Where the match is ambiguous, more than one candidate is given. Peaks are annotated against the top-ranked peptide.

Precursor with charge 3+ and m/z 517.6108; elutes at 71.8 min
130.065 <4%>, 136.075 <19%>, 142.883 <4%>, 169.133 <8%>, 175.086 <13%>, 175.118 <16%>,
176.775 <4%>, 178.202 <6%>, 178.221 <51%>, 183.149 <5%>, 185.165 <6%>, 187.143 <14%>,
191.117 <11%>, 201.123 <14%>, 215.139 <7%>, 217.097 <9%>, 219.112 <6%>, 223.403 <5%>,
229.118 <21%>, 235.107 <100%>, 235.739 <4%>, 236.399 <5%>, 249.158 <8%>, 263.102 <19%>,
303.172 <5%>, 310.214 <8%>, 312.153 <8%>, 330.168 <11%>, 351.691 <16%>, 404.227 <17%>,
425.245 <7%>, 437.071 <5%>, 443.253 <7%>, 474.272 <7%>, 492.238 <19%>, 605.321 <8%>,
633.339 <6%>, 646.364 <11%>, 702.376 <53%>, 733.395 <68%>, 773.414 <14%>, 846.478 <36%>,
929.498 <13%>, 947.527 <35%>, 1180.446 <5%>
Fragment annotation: 175.118 y_1, 187.143 int. LT-CO, 201.123 int. LS, 215.139 int. LT, 229.118 int. ID, 235.107 a_2, 263.102 b_2, 312.153 int. DLT-H2O, 330.168 int. DLT, 404.227 y_3, 443.253 int. IDLT, 474.272 y_7(2+), 646.364 y_4, 733.395 y_5, 846.478 y_6, 947.527 y_7
ID: DFIDLTLSK[+114.0429]TQR (almost certain)
Molecular formula: C67H111N19O23; Calculated mass: 1549.8100 Da; Error: +0.4 ppm; Matched intensity: 54%; Backbone bonds with an ion: 7 of 11; Order taken from the database: D1-F2, I3-L5, T10-Q11

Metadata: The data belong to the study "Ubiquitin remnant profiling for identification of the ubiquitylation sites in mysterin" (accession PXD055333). Source organism: Homo sapiens. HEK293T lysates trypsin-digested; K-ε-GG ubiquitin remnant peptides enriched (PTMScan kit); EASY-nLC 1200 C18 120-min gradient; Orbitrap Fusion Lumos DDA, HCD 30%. Sample conditions: strain: HEK293T; material: cells; genotype: mysterin RING finger mutant (H4014N) overexpression; extract: K-ε-GG ubiquitin remnant peptide enrichment. Digest: trypsin. The mass spectrometer used was Orbitrap Fusion Lumos, with HCD as the fragmentation method.